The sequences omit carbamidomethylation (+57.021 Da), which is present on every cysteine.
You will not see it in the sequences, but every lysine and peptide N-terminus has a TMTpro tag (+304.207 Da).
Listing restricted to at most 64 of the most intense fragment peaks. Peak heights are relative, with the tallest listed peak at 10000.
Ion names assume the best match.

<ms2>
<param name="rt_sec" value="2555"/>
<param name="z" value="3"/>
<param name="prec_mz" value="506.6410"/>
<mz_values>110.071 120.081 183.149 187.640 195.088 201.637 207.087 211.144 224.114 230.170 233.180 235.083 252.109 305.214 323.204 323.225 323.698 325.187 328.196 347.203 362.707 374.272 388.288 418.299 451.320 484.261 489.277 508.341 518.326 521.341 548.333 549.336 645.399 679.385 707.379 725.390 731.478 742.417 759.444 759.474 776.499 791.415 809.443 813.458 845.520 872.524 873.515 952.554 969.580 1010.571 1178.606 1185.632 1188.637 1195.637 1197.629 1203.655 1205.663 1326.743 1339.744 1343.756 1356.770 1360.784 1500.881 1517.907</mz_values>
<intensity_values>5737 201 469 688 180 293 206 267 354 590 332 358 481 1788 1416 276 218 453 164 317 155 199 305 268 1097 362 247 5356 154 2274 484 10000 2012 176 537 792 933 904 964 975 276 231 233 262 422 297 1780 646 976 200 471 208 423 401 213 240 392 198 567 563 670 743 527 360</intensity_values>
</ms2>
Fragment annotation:
451.320: y1
508.341: y2
645.399: y3
323.204: y3++
759.444: y4
872.524: y5
969.580: y6
549.336: b2
759.474: b4
873.515: b5
1010.571: b6
742.417: y4-NH3
952.554: y6-NH3
374.272: a1
521.341: a2
731.478: a4
845.520: a5
1517.907: p
183.149: PI-CO internal
195.088: HG internal
211.144: PI internal
224.114: NH-CO internal
252.109: NH internal
325.187: PIN internal
110.071: immonium H
120.081: immonium F
305.214: cleaved tag
Sequence: PFPINHGK (near certain, 99%)
Molecular formula: C59[13C]14H114N14[15N]4O16
Theoretical neutral mass: 1516.9011 Da
Backbone bonds with an ion: 6 of 7
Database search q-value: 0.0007
Observed mass: 1516.901 Da

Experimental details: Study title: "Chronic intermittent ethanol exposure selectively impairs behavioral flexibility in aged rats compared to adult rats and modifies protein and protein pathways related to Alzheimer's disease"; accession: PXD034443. Source species: Rattus norvegicus. Proteins were proteolysed with trypsin. The instrument was Q Exactive HF.